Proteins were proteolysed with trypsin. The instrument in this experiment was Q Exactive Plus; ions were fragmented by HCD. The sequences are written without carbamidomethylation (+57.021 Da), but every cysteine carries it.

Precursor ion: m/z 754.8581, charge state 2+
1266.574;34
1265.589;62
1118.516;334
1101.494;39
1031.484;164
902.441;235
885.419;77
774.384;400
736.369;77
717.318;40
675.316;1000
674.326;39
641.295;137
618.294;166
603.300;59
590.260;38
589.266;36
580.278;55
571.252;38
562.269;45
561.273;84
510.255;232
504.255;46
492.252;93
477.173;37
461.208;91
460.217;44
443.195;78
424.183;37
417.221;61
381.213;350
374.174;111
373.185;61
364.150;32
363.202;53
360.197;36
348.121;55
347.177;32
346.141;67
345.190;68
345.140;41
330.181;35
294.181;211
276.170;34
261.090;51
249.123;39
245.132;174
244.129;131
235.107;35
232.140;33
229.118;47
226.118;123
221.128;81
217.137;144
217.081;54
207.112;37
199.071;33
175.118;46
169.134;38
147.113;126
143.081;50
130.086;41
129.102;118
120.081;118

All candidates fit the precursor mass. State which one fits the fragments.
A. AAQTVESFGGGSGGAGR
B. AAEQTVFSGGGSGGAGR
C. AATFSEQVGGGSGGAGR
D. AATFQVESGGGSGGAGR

The answer is C, AATFSEQVGGGSGGAGR.

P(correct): 0.99
Explained peaks:
- y1, 175.12
- y2, 232.14
- y4, 360.20
- y5, 417.22
- y6, 504.26
- y7, 561.27
- y8, 618.29
- y9, 675.32
- y10, 774.38
- y11, 902.44
- y12, 1031.48
- y13, 1118.52
- y14, 1265.59
- b2, 143.08
- b3, 244.13
- y11-NH3, 885.42
- y13-NH3, 1101.49
- b3-H2O, 226.12
- b4-H2O, 373.19
- b5-H2O, 460.22
- b6-H2O, 589.27
- b7-H2O, 717.32
- int(SE-H2O), 199.07
- int(FS-CO), 207.11
- int(SE), 217.08
- int(TF-CO), 221.13
- int(FS), 235.11
- int(TF), 249.12
- int(SEQ), 345.14
- int(FSE-H2O), 346.14
- int(FSE), 364.15
- immonium F, 120.08